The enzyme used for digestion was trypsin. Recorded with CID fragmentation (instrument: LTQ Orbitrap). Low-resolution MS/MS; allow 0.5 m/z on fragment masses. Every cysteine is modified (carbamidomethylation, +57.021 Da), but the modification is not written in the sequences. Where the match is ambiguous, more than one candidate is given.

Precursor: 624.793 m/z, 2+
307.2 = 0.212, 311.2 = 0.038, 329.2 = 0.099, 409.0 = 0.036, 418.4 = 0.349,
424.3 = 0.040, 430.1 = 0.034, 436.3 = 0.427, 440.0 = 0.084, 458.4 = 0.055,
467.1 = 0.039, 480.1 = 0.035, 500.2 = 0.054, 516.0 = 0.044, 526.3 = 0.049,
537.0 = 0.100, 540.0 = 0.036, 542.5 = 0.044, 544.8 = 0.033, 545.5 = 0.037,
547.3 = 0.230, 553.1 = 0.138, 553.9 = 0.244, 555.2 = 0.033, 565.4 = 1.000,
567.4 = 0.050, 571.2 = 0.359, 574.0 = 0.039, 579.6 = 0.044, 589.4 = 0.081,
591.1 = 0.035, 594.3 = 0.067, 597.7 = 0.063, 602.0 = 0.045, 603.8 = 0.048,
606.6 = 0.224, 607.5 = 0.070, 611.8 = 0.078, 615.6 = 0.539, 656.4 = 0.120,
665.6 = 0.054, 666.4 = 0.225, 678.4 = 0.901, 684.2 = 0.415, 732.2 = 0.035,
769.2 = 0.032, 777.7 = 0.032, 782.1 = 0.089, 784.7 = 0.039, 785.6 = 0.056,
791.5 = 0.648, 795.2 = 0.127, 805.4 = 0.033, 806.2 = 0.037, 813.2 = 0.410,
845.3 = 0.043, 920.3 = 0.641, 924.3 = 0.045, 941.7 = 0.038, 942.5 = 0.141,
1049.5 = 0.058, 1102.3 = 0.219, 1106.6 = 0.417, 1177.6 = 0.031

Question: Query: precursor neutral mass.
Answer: 1247.571 Da, i.e. (m/z − 1.00728) × 2.

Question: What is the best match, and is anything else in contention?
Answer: AAGEELLEECK (confidence 0.99)

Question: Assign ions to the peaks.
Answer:
| m/z | ion |
|---|---|
| 307.2 | y2 |
| 311.2 | b4-H2O |
| 329.2 | b4 |
| 436.3 | y3 |
| 458.4 | b5 |
| 547.3 | y4-H2O |
| 553.9 | y9²⁺ |
| 565.4 | y4 |
| 571.2 | b6 |
| 589.4 | y10²⁺ |
| 615.6 | p-H2O²⁺ |
| 656.4 | a7 |
| 666.4 | b7-H2O |
| 678.4 | y5 |
| 684.2 | b7 |
| 791.5 | y6 |
| 813.2 | b8 |
| 920.3 | y7 |
| 942.5 | b9 |
| 1049.5 | y8 |
| 1102.3 | b10 |
| 1106.6 | y9 |
| 1177.6 | y10 |

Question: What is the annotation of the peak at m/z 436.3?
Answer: What appears at m/z 436.3 is y3, namely the last 3 residues (ECK), charge 1+.

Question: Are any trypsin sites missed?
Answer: No.